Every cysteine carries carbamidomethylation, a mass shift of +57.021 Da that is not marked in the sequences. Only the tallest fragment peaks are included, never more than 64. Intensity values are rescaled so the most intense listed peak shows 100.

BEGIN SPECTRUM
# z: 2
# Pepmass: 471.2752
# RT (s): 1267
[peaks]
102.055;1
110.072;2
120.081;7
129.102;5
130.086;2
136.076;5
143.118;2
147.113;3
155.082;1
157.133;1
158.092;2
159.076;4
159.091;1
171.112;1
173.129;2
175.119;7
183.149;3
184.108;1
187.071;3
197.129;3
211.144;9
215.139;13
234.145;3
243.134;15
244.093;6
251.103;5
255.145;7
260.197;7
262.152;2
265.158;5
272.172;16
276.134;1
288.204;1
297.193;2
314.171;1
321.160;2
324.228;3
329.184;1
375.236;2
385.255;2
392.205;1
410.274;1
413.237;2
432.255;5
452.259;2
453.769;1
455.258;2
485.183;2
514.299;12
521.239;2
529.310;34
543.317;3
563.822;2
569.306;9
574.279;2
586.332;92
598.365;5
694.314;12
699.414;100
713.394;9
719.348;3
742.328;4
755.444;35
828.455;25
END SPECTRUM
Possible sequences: {"LEIGPGLSR": 0.99}
Modifications: none | Calculated mass: 940.5342 Da | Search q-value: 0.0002 | From protein: Uncharacterized protein (PPAR00522_LOCUS11244, A0A7S0V1N6) | Position in protein: 4-12
Identified fragments: y7 699.414 | y6 586.332 | y5 529.310 | y8 828.455 | b2 243.134 | a2 215.139 | y6-NH3 569.306 | y1 175.119 | y5(2+) 265.158 | y4 432.255 | internal IG-CO 143.118 | y3 375.236 | y2 262.152 | b4 413.237 | y1-NH3 158.092 | internal IG 171.112 | Imm-E 102.055 | internal GP 155.082

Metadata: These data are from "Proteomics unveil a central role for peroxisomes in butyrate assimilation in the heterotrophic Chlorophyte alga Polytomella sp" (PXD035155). The sample is from Polytomella sp. SAG 198.80. The sample: strain: SAG 198.80; material: cells; medium: HBP medium with butyrate (1 gC/L); time: exponential growth phase. The digest was prepared with trypsin. Mass spectrometer used: Q Exactive HF.